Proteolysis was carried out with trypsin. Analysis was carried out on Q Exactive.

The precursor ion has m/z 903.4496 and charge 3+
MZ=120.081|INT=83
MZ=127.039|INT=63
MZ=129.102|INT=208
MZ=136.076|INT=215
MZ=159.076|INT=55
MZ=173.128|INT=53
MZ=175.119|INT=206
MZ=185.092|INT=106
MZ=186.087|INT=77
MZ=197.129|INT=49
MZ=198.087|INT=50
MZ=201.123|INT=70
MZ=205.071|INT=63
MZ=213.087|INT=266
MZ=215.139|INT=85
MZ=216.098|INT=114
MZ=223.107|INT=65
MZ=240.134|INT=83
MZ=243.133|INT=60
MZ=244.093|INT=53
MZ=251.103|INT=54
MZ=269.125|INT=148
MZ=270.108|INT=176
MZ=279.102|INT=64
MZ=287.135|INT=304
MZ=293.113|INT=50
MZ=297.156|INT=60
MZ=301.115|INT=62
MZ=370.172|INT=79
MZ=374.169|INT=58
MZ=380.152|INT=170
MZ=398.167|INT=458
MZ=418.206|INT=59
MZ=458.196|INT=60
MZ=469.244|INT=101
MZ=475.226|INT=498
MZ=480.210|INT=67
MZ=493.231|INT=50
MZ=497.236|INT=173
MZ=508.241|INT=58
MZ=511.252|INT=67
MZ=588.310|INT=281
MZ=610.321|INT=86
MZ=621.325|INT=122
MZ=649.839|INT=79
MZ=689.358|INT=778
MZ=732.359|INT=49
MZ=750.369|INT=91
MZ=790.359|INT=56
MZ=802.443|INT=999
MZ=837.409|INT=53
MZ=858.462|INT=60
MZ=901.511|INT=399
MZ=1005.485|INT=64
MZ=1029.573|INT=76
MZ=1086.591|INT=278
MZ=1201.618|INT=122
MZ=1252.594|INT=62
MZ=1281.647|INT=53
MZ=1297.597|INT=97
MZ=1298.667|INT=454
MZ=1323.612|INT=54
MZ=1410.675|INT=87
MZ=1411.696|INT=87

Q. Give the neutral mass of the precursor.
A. The expression (m/z − 1.00728) × 3 evaluates to 2707.327 Da.

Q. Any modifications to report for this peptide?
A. No.

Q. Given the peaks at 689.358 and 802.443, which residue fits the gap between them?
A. That is a gap of 113.085, so it matches leucine or isoleucine (L/I) (residue mass 113.084).

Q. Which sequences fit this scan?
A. ASQSSSLEKSYELPDGQVITIGNER (prob. 99%)

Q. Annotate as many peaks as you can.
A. {"y7": 802.443, "y6": 689.358, "y4": 475.226, "internal PDGQ": 398.167, "y12": 1298.667, "y8": 901.511, "b3": 287.135, "y5": 588.310, "y10": 1086.591, "internal PD": 213.087, "immonium Y": 136.076, "y1": 175.119, "b3-NH3": 270.108, "internal PDGQV": 497.236, "b3-H2O": 269.125, "y11": 1201.618, "internal SQ": 216.098, "internal PD-CO": 185.092, "b12": 1297.597, "b13": 1410.675, "internal PDGQVI": 610.321, "internal IT": 215.139, "y12²⁺": 649.839, "internal GQ": 186.087, "y9": 1029.573, "internal SL": 201.123, "internal SY-CO": 223.107, "b10": 1005.485, "internal DGQ": 301.115, "y4-NH3": 458.196, "internal LE": 243.133, "y3": 418.206, "internal EKSY": 508.241, "b4": 374.169, "b8": 790.359, "b2": 159.076, "internal SY": 251.103, "y12-NH3": 1281.647, "internal SL-CO": 173.128, "internal NE": 244.093, "internal SQ-H2O": 198.087, "internal YE": 293.113, "internal SYEL": 493.231, "internal IT-H2O": 197.129}